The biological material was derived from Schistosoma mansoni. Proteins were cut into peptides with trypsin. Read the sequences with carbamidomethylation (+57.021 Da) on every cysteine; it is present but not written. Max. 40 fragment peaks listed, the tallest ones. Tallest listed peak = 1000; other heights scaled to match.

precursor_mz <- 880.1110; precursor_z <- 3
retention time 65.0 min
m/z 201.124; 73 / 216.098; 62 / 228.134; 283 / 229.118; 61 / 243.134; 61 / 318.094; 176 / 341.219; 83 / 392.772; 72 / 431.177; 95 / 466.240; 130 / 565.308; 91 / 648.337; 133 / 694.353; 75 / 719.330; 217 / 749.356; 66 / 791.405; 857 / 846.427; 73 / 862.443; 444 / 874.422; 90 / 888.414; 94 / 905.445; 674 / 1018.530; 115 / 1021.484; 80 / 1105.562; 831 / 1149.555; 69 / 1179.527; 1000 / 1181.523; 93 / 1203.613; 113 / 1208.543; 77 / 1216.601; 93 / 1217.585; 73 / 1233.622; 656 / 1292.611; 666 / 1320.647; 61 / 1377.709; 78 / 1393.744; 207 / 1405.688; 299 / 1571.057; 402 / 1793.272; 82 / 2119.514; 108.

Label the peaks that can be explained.
201.12 internal SL
216.10 internal QS
228.13 internal IN
229.12 internal DL
318.09 internal SDD
431.18 internal ISDD
466.24 y3
565.31 y4
694.35 y5
749.36 b6
791.41 y6
862.44 b7
888.41 y7-NH3
905.45 y7
1018.53 y8
1105.56 y9
1179.53 b10
1216.60 y10-NH3
1233.62 y10
1292.61 b11
1405.69 b12

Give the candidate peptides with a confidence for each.
1. YNRDSLISDDLIQSINPEVYQR, probability 99%

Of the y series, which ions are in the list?
y3, y4, y5, y6, y7, y8, y9 and y10.

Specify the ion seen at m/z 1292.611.
m/z 1292.611 is identified as b11, representing the first 11 residues (YNRDSLISDDL), charge 1+.